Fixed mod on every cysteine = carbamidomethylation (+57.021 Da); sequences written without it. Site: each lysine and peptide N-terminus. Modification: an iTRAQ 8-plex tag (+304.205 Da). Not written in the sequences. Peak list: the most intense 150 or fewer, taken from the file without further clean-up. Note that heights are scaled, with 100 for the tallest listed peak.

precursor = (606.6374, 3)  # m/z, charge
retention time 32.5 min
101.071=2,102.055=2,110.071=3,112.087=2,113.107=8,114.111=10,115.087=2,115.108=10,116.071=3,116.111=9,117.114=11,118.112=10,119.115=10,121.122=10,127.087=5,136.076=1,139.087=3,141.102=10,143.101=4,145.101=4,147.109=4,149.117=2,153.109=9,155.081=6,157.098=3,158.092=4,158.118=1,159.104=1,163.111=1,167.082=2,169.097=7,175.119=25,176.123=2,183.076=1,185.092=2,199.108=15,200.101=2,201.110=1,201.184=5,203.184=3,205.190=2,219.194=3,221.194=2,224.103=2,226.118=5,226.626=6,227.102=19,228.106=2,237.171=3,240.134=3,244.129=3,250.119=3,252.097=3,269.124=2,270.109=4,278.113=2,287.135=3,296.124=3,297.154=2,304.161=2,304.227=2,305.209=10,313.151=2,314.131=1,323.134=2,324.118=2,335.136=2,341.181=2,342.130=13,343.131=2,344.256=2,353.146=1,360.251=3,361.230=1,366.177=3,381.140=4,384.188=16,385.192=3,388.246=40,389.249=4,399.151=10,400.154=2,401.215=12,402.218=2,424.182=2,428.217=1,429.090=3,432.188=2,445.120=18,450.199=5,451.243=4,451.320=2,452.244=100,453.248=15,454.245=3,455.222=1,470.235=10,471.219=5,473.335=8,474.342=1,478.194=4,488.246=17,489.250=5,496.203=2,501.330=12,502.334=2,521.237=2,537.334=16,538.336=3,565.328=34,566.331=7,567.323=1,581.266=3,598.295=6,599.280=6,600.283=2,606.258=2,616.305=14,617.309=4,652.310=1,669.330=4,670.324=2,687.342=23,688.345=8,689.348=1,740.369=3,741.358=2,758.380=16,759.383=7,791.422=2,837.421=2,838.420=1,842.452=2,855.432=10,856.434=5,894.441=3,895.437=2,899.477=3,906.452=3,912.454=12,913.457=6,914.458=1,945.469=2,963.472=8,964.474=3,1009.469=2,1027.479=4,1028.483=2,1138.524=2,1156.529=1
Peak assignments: y1 (175.119); y2 (304.161); y3 (401.215); y3++ (201.110); y4 (488.246); y5 (616.305); y6 (687.342); y7 (758.380); y8 (855.432); y8++ (428.217); y9 (912.454); y10 (1027.479); y11 (1156.529); b1 (452.244); b2 (565.328); b4 (791.422); b5 (906.452); b6 (963.472); y1-NH3 (158.092); y2-NH3 (287.135); y3-NH3 (384.188); y4-H2O (470.235); y4-NH3 (471.219); y5-H2O (598.295); y5-NH3 (599.280); y6-H2O (669.330); y7-H2O (740.369); y7-NH3 (741.358); y8-H2O (837.421); y9-H2O (894.441); y10-H2O (1009.469); b2-CH4SO (501.330); b5-CH4SO (842.452); b6-CH4SO (899.477); b6-H2O (945.469); a2 (537.334); int GP-CO (127.087); int PA-CO (141.102); int GP (155.081); int SP-CO (157.098); int SP-H2O (167.082); int PA (169.097); int SP (185.092); int PE-CO (199.108); int AQ (200.101); int GPA (226.118); int PE (227.102); int PAA (240.134); int DGP (270.109); int SPE-H2O (296.124); int GPAA (297.154); int QSP (313.151); int SPE (314.131); int PED-H2O (324.118); int PED (342.130); int PEDG (399.151); int PAAQS (455.222); int PEDGP (496.203); immonium Q (101.071); immonium E (102.055); immonium R-NH3 (112.087); whole tag (305.209); reporter ion (113.107); reporter ion (114.111); reporter ion (115.108); reporter ion (116.111); reporter ion (117.114); reporter ion (118.112); reporter ion (119.115); reporter ion (121.122); y1 isotope (176.123); int PE isotope (228.106); int PED isotope (343.131); y3-NH3 isotope (385.192); int PEDG isotope (400.154); y3 isotope (402.218); b1 isotope (453.248); b1 2nd isotope (454.245); y4 isotope (489.250); b2-CH4SO isotope (502.334); a2 isotope (538.336); b2 isotope (566.331); y5-NH3 isotope (600.283); y5 isotope (617.309); y6-H2O isotope (670.324); y6 isotope (688.345); y6 2nd isotope (689.348); y7 isotope (759.383); y8-H2O isotope (838.420); y8 isotope (856.434); y9-H2O isotope (895.437); y9 isotope (913.457); y9 2nd isotope (914.458); b6 isotope (964.474); y10 isotope (1028.483)
Top hit: M[Oxidation]IPEDGPAAQSPER
Match probability: 99%
PTMs: oxidation on M1
Chemical formula: C69[13C]7H124N21[15N]O27S
Calculated mass: 1816.8932 Da
Precursor error: -1.6 ppm
Share of listed intensity explained: 77%
Bond coverage: 13 of 13
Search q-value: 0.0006
Protein: 2-oxoglutarate dehydrogenase-like, mitochondrial (Ogdhl, D3ZQD3)
Precursor neutral mass: 1816.890 Da
Order not shown by the fragments: none

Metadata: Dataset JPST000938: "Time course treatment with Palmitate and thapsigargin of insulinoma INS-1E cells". The material is from Rattus rattus. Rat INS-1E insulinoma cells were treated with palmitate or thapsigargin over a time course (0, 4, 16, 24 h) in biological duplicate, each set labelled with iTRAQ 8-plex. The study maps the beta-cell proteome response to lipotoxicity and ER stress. Experimental condition: material: INS-1E insulinoma cells; strain: INS-1E. The digest was prepared with trypsin. Run on LTQ Orbitrap Velos, fragmented with HCD.